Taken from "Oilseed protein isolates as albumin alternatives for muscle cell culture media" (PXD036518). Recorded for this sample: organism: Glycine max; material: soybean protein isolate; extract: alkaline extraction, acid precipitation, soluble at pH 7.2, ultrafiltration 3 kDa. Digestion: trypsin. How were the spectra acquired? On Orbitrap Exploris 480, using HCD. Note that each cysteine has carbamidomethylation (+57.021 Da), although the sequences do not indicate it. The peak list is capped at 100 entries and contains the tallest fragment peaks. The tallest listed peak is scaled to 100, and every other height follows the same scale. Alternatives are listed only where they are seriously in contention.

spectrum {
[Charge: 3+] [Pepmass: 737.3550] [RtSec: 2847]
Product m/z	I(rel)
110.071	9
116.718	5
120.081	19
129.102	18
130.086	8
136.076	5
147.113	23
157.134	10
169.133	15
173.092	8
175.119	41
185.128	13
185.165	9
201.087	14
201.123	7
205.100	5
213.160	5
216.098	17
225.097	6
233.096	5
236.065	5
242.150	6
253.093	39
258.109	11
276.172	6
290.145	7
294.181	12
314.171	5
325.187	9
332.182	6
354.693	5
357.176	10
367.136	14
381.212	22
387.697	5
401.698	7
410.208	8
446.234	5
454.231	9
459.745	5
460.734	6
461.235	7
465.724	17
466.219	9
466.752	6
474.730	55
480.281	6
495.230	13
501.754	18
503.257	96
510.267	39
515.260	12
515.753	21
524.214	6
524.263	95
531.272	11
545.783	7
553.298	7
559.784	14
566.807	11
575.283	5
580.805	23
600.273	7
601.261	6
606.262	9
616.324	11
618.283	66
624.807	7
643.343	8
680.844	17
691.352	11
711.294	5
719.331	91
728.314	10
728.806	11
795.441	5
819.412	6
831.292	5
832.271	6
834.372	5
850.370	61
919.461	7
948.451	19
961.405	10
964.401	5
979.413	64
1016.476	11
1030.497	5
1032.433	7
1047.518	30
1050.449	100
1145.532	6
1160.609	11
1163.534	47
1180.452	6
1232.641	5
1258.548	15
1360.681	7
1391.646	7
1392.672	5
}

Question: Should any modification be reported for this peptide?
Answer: No modification to report.

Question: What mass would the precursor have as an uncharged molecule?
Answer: 2209.043 Da, calculated as (m/z − 1.00728) × 3.

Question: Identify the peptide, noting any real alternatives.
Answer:
* DHNKPVQEVLAEMTDGGVDR (confidence 0.99)

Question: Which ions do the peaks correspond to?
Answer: 110.071 H immonium | 157.134 int LA-CO | 173.092 int AE-CO | 175.119 y1 | 185.128 int LA | 185.165 int VL-CO | 201.087 int AE | 205.100 int MT-CO | 213.160 int VL | 225.097 a2 | 233.096 int MT | 253.093 b2 | 258.109 int QE | 290.145 y2 | 314.171 int LAE | 325.187 int PVQ | 357.176 int VQE | 367.136 b3 | 401.698 b7-NH3²⁺ | 410.208 b7²⁺ | 446.234 y4 | 454.231 int PVQE | 465.724 b8-H2O²⁺ | 466.219 b8-NH3²⁺ | 474.730 b8²⁺ | 495.230 b4 | 503.257 y5 | 515.260 b9-H2O²⁺ | 515.753 b9-NH3²⁺ | 524.263 b9²⁺ | 553.298 int PVQEV | 580.805 b10²⁺ | 600.273 y6-H2O | 601.261 y6-NH3 | 616.324 b11²⁺ | 618.283 y6 | 680.844 b12²⁺ | 691.352 b6 | 719.331 y7 | 819.412 b7 | 850.370 y8 | 948.451 b8 | 961.405 y9-H2O | 979.413 y9 | 1030.497 b9-NH3 | 1032.433 y10-H2O | 1047.518 b9 | 1050.449 y10 | 1145.532 y11-H2O | 1160.609 b10 | 1163.534 y11 | 1360.681 b12 | 1391.646 y13

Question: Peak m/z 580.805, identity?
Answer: The ion b10²⁺ gives the peak at m/z 580.805; it corresponds to the first 10 residues (DHNKPVQEVL), charge 2+.

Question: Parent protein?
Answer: alcohol dehydrogenase (LOC107911677, A0A1U8K241, Gossypium hirsutum), residues 310 to 329.

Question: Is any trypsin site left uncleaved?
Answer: Missed sites: 0.

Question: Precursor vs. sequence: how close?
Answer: Error -0.1 ppm vs. calculated m/z 737.3551.